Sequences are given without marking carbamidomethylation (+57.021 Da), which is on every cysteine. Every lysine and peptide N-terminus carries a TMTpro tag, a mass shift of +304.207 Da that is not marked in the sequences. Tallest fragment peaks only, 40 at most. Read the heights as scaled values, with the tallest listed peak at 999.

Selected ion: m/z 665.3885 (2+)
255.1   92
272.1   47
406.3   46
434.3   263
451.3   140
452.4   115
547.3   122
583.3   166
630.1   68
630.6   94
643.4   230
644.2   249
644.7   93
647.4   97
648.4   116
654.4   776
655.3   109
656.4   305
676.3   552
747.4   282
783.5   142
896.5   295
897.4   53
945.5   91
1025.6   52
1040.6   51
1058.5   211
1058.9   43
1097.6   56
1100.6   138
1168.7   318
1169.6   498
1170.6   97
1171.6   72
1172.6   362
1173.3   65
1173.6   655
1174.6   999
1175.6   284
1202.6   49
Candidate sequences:
- ELEAPTLPR	99%
Modified residues: only the fixed ones
Error: -0.0 ppm
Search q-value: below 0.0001
Precursor neutral mass: 1328.762 Da
Explained peaks:
| m/z | ion |
|---|---|
| 272.1 | y2 |
| 583.3 | y5 |
| 654.4 | y6 |
| 783.5 | y7 |
| 896.5 | y8 |
| 434.3 | b1 |
| 547.3 | b2 |
| 676.3 | b3 |
| 747.4 | b4 |
| 945.5 | b6 |
| 1058.5 | b7 |
| 255.1 | y2-NH3 |
| 1040.6 | b7-H2O |
| 406.3 | a1 |
| 648.4 | a3 |
| 656.4 | prec-H2O++ |
| 655.3 | y6 13C |
| 897.4 | y8 13C |

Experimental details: Organism(s): Streptomyces formicae. The sample: material: whole-cell biomass; medium: SFM agar; time: 5 days growth. Digested with trypsin. Spectra were recorded on Orbitrap Eclipse using CID fragmentation. The fragment scans are low resolution (about ±0.5 m/z).